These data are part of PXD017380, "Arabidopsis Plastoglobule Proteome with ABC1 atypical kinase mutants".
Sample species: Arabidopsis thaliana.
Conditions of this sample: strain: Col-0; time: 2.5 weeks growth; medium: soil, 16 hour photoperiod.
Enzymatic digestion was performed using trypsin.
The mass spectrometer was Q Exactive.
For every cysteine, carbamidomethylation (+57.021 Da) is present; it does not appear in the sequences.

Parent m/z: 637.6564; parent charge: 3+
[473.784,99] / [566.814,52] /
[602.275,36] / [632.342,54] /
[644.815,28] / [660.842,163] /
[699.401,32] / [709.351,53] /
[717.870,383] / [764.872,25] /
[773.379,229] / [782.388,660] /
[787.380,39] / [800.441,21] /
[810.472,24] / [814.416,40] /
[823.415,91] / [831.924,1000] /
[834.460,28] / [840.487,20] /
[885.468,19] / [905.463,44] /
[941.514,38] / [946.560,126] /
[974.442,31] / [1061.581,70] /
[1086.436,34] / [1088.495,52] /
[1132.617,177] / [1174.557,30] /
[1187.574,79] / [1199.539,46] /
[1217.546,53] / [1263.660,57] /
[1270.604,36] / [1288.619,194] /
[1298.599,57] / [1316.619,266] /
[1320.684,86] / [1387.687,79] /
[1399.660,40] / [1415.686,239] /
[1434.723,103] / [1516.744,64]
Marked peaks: y8 2+ (473.784); y10 2+ (566.814); y11 2+ (632.342); y12 2+ (660.842); y13-NH3 2+ (709.351); y13 2+ (717.870); y14-H2O 2+ (773.379); y14 2+ (782.388); y15-NH3 2+ (823.415); y15 2+ (831.924); y16 2+ (905.463); y8 (946.560); y9 (1061.581); y10 (1132.617); y11 (1263.660); y12 (1320.684); y13 (1434.723)
Sequence: TFVENGMADGRLCIVTK - 0.99
PTMs: only the fixed ones
Chemical formula: C81H135N23O26S2
Calculated monoisotopic mass: 1909.9390 Da
Precursor mass error: +4.4 ppm
Bonds covered: 9 of 16
Measured neutral mass: 1909.947 Da
Order not shown by the fragments: G10-K17